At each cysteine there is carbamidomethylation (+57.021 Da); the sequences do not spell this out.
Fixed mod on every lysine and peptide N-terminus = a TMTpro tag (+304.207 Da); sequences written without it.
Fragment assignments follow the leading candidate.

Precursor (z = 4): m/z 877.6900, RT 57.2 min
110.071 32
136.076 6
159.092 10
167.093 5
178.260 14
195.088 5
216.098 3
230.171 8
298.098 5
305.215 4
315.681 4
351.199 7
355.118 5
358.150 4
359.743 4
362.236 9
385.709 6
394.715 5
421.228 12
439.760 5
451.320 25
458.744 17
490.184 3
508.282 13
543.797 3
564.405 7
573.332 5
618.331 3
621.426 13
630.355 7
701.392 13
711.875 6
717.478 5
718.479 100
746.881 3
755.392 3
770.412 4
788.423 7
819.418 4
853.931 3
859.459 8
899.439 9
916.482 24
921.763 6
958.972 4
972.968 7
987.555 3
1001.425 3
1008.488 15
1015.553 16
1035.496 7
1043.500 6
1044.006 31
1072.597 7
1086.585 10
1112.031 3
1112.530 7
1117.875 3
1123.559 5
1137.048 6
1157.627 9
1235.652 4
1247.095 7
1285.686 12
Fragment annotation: 110.071 immonium H | 136.076 immonium Y | 159.092 immonium W | 167.093 int. GH-28 | 195.088 int. GH | 216.098 int. SQ | 298.098 int. HC | 305.215 cleaved tag | 355.118 int. GHC | 358.150 int. YGH | 359.743 y4^2 | 362.236 b1 | 439.760 y5^2 | 451.320 y1 | 564.405 y2 | 573.332 b3 | 618.331 y8^2 | 621.426 y3 | 630.355 b4 | 701.392 b5 | 711.875 b13^2 | 718.479 y4 | 755.392 b14^2 | 770.412 b6-18 | 788.423 b6 | 819.418 b15^2 | 859.459 b7 | 899.439 b16^2 | 916.482 b8 | 972.968 b17^2 | 987.555 a9 | 1008.488 b18^2 | 1015.553 b9 | 1035.496 b19-17^2 | 1043.500 y15^2 | 1044.006 b19^2 | 1072.597 y7 | 1086.585 b10 | 1112.031 y16^2 | 1112.530 y16^2 13C | 1137.048 b20^2 | 1157.627 b11 | 1235.652 y8 | 1247.095 b22^2 | 1285.686 b12
Peptide candidates:
1. GPNGASAGVAAQHSQCFAAWYGHCPGLK (99%)
Elemental formula: C142[13C]14H233N41[15N]4O43S2; Monoisotopic mass: 3506.7221 Da; Error: +2.5 ppm; Intensity explained: 80%; Observed mass: 3506.731 Da; Order not shown by the fragments: P2-N3

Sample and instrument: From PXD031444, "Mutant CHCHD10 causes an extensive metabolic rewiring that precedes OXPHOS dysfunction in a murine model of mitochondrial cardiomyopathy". The sample comes from Mus musculus. Recorded for this sample: material: heart. Digest: trypsin. These are HCD spectra acquired on Orbitrap Fusion Lumos.